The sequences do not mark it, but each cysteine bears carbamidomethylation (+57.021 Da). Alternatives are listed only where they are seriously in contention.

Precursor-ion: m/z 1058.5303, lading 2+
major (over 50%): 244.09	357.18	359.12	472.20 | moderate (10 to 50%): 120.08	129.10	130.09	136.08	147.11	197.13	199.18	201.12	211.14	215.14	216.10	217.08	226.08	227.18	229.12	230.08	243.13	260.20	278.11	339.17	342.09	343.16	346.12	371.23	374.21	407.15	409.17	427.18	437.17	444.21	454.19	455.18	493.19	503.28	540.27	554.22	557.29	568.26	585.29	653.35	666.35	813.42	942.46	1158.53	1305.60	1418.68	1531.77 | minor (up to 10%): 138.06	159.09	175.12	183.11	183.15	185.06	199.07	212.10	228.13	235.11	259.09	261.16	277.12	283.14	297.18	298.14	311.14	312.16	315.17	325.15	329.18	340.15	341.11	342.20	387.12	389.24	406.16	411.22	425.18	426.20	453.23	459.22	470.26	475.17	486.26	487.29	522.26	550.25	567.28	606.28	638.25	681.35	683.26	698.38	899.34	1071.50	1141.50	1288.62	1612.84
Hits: {"LDNEIILFSEEFYNELK": "almost certain, 99%"}
Modified residues: none | Error: +2.3 ppm | Backbone bonds with an ion: 15 of 16 | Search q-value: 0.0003 | Taxon: Treponema denticola | Precursor neutral mass: 2115.046 Da
Peak assignments:
* 120.08 = Imm-F
* 129.10 = y1-H2O+
* 130.09 = y1-NH3+
* 136.08 = Imm-Y
* 147.11 = y1+
* 199.07 = int. SE-H2O
* 199.18 = int. II-CO
* 201.12 = a2+
* 215.14 = int. EI-CO
* 216.10 = int. NE-CO
* 217.08 = int. SE
* 226.08 = int. NE-H2O
* 227.18 = int. II
* 229.12 = b2+
* 230.08 = int. DN
* 235.11 = int. FS
* 243.13 = int. EI
* 244.09 = int. NE
* 259.09 = int. EE
* 260.20 = y2+
* 261.16 = int. LF
* 277.12 = int. EF
* 278.11 = int. YN
* 283.14 = int. FY-CO
* 311.14 = int. FY
* 315.17 = a3+
* 325.15 = b3-H2O+
* 339.17 = int. NEI-H2O
* 341.11 = int. DNE-H2O
* 343.16 = b3+
* 346.12 = int. SEE
* 357.18 = int. NEI
* 359.12 = int. DNE
* 371.23 = y3-H2O+
* 389.24 = y3+
* 406.16 = int. EEF
* 407.15 = int. YNE
* 425.18 = int. FYN
* 444.21 = a4+
* 454.19 = b4-H2O+
* 455.18 = b4-NH3+
* 470.26 = int. NEII
* 472.20 = b4+
* 486.26 = y4-NH3+
* 493.19 = int. FSEE
* 503.28 = y4+
* 554.22 = int. EFYN
* 557.29 = a5+
* 567.28 = b5-H2O+
* 568.26 = b5-NH3+
* 585.29 = b5+
* 666.35 = y5+
* 681.35 = b6-NH3+
* 698.38 = b6+
* 813.42 = y6+
* 942.46 = y7+
* 1071.50 = y8+
* 1141.50 = y9-NH3+
* 1158.53 = y9+
* 1305.60 = y10+
* 1418.68 = y11+
* 1531.77 = y12+

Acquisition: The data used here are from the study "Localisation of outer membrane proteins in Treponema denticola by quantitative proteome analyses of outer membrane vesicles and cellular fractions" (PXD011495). Sample organism: Treponema denticola ATCC 35405. Sample conditions: strain: ATCC 35405. Proteins were proteolysed with trypsin. Fragmentation: HCD; instrument: Q Exactive.